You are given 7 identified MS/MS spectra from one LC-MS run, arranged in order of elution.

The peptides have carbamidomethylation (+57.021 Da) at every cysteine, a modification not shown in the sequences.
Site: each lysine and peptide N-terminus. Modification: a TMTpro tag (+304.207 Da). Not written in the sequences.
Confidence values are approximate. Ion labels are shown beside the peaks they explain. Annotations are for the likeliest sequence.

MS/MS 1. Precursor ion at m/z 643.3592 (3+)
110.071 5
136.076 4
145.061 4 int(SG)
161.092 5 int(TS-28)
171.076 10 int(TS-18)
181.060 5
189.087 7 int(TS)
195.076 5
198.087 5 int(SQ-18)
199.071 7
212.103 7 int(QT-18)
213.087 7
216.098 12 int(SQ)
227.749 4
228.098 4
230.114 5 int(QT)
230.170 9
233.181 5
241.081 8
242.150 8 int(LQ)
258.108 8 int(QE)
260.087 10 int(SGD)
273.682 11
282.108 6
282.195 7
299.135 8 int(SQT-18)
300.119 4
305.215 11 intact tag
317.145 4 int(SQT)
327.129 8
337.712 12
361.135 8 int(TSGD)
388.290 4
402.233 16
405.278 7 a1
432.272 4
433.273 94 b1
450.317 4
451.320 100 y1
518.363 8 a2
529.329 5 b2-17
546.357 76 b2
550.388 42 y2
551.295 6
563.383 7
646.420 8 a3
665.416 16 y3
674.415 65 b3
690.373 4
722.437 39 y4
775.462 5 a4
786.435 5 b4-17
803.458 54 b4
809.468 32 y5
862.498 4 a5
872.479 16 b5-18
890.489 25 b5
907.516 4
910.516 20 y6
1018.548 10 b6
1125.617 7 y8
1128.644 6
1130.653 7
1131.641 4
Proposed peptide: QLQESQTSGDVK (0.99)
Chemical formula: C69[13C]14H140N18[15N]4O29
Share of listed intensity explained: 81%
Taxon: Homo sapiens
Precursor neutral mass: 1927.056 Da

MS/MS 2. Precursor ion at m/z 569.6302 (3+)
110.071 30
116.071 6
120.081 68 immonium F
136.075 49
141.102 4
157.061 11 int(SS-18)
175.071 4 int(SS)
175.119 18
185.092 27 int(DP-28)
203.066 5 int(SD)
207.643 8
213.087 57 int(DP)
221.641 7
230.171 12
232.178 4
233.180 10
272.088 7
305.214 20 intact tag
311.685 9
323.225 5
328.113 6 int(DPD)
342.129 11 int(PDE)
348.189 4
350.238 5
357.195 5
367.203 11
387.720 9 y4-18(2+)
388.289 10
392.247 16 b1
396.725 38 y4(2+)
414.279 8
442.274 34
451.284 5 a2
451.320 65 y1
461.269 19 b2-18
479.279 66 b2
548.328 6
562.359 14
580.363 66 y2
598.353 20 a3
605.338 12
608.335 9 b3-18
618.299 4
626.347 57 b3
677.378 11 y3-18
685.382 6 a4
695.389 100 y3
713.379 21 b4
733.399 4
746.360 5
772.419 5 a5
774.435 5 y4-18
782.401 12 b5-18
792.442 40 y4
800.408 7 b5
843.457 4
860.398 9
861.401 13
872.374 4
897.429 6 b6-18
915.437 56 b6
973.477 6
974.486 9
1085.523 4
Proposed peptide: SSFSSDPDEK (0.99)
Chemical formula: C61[13C]14H117N13[15N]4O27
Share of listed intensity explained: 71%
Taxon: Homo sapiens
Precursor neutral mass: 1705.869 Da

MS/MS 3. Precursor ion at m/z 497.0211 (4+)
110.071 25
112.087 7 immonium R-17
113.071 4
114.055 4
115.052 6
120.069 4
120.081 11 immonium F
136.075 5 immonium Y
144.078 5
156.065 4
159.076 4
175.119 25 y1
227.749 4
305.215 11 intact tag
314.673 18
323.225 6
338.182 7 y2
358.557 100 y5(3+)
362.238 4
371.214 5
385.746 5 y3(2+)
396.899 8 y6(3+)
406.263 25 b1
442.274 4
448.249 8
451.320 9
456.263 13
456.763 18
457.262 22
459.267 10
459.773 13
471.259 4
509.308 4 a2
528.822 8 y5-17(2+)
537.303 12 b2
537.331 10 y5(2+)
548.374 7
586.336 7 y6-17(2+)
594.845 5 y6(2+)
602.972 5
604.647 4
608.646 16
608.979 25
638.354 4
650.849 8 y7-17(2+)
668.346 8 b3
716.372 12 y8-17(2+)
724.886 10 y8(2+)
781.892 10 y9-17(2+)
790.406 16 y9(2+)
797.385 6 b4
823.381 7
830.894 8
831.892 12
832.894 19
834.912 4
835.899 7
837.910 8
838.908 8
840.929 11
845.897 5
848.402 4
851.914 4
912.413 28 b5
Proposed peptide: TMMEDFRKYR (0.99)
Chemical formula: C75[13C]14H143N19[15N]4O23S2
Share of listed intensity explained: 50%
Taxon: Homo sapiens
Precursor neutral mass: 1984.055 Da

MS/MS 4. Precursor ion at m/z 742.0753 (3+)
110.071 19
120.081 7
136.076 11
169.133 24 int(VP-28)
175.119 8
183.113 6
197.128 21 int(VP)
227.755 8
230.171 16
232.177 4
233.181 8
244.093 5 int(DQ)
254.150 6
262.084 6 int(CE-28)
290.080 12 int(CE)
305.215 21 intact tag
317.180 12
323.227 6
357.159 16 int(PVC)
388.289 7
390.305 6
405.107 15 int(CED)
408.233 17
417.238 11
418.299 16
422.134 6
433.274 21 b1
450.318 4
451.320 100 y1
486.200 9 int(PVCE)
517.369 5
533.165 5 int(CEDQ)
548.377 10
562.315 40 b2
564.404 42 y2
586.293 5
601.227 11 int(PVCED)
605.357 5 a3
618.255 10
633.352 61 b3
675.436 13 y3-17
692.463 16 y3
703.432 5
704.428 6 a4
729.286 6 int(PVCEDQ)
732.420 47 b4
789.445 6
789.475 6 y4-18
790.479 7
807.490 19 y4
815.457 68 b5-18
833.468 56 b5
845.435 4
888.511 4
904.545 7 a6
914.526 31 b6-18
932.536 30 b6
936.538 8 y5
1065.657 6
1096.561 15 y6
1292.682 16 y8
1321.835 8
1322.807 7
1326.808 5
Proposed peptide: QEAVTVPVCEDQLK (0.99)
Chemical formula: C84[13C]14H164N20[15N]4O31S
Share of listed intensity explained: 74%
Taxon: Homo sapiens
Precursor neutral mass: 2223.204 Da

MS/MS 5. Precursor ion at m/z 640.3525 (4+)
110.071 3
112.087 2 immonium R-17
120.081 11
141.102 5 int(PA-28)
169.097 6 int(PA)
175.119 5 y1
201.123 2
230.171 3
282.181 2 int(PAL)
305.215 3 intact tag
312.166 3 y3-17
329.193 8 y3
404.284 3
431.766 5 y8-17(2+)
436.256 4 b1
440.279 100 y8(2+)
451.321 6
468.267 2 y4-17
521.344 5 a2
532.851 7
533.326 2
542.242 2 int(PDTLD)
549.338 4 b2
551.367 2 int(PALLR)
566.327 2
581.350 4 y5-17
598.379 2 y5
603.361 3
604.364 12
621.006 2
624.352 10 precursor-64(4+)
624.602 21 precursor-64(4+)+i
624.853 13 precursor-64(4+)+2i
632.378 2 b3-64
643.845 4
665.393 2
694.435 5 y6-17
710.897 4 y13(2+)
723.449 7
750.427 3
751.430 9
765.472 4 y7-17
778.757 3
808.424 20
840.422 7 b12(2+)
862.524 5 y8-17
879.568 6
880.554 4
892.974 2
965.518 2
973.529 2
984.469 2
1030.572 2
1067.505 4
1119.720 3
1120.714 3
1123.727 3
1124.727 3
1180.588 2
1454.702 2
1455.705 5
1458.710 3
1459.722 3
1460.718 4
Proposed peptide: MIM(ox)ATNRPDTLDPALLRPGR (0.90)
Chemical formula: C103[13C]7H189N31[15N]2O32S2
Share of listed intensity explained: 60%
Taxon: Homo sapiens
Precursor neutral mass: 2557.381 Da

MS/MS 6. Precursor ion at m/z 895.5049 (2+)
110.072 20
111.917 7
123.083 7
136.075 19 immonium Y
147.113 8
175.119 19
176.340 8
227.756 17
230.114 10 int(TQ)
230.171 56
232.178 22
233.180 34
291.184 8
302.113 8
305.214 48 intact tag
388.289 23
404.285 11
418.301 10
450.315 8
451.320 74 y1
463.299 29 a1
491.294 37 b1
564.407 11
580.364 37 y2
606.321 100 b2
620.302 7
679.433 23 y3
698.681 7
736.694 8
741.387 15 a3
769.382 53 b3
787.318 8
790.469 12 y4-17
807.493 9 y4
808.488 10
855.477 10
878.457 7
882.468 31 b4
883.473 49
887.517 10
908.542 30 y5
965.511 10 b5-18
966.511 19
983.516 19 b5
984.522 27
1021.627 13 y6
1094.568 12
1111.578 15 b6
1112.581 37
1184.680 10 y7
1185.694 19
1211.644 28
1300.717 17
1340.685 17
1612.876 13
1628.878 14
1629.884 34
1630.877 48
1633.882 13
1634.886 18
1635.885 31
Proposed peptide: WDYLTQVEK (0.99)
Chemical formula: C71[13C]14H130N14[15N]4O23
Share of listed intensity explained: 44%
Taxon: Homo sapiens
Precursor neutral mass: 1788.995 Da

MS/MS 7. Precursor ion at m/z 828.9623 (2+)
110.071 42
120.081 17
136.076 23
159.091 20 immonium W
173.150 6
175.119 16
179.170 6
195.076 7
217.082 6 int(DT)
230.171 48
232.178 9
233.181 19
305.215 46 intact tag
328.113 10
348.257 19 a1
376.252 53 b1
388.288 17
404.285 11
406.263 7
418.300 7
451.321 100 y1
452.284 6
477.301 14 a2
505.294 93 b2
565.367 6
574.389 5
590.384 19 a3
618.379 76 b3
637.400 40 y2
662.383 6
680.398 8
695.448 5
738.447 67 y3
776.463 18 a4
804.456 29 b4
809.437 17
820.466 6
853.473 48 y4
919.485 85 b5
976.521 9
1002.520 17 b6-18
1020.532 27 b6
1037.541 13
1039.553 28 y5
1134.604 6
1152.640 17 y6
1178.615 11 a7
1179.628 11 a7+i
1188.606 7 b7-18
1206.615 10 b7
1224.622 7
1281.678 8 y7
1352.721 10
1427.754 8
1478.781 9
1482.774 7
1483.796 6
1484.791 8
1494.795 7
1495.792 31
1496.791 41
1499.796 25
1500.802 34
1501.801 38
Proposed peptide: AELWDTWK (0.99)
Chemical formula: C66[13C]14H119N13[15N]4O20
Share of listed intensity explained: 61%
Taxon: Homo sapiens
Precursor neutral mass: 1655.910 Da

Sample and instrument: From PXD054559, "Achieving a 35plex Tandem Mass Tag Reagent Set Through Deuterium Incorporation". In terms of species, the sample is from Homo sapiens. The enzyme used for digestion was trypsin. Precursors were fragmented using HCD.